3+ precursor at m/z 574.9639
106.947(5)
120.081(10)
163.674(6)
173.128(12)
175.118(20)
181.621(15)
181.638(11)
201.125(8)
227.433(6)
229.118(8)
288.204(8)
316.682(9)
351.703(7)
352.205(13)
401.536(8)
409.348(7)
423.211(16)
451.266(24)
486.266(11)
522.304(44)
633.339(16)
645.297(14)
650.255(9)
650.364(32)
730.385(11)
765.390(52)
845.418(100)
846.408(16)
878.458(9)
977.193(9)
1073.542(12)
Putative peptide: SLREPFDIDQAYLR, very high, 99%
Mods: none | Molecular formula: C77H119N21O24 | Calculated mass: 1721.8737 Da | Mass error: -2.2 ppm | Bonds covered: 10 of 13 | Observed mass: 1721.870 Da | Specificity: one end was not made by the enzyme
Labelled peaks:
immonium F	120.08
a2	173.13
y1	175.12
b2	201.13
int. DI	229.12
y2	288.20
b7++	423.21
y3	451.27
b4	486.27
y4	522.30
y5-NH3	633.34
y5	650.36
b6	730.39
y6	765.39
b7	845.42
y7	878.46
b9	1073.54

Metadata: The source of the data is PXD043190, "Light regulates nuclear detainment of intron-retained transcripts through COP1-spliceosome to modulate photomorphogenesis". Species: Arabidopsis thaliana. The sample: genotype: DCS3 overexpression (HA tag); treatment: immunoprecipitation bait DCS3 (HA tag). The digestion used trypsin. Spectra were recorded on Orbitrap Fusion using HCD fragmentation.